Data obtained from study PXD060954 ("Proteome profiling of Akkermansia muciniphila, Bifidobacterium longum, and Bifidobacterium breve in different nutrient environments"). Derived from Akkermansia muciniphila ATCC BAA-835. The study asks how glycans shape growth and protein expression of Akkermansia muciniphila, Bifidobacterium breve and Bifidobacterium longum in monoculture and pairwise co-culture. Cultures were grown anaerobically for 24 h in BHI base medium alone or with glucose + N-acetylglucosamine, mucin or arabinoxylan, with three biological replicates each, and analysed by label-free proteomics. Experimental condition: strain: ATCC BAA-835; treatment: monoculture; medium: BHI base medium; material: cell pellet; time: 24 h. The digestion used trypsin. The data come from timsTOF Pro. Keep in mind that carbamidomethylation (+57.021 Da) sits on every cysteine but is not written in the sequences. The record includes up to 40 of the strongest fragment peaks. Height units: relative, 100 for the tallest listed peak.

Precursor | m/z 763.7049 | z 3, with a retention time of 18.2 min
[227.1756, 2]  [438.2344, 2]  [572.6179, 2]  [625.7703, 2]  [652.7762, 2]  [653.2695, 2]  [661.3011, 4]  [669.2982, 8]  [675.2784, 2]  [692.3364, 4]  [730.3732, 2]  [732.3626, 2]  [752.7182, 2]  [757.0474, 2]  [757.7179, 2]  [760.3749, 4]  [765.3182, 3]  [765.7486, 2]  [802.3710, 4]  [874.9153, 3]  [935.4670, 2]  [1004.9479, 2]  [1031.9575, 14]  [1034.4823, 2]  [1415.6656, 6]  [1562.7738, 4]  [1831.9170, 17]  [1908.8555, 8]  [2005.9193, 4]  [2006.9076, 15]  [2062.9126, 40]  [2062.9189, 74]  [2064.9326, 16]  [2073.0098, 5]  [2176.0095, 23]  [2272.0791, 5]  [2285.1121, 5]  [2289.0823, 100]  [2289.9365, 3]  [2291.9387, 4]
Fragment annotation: 1415.6656 -> y11 | 874.9153 -> y14^2 +FEG | 1908.8555 -> y15 +C | 2005.9193 -> y16 +P | 2062.9189 -> y17 +G | 1031.9575 -> y17^2 | 2176.0095 -> y18 +L | 227.1756 -> b2 +IL | 2289.0823 -> precursor
First choice: ILGPCFEGEREEIVQNGWR 0.40; else something else 0.60
Precursor neutral mass: 2288.093 Da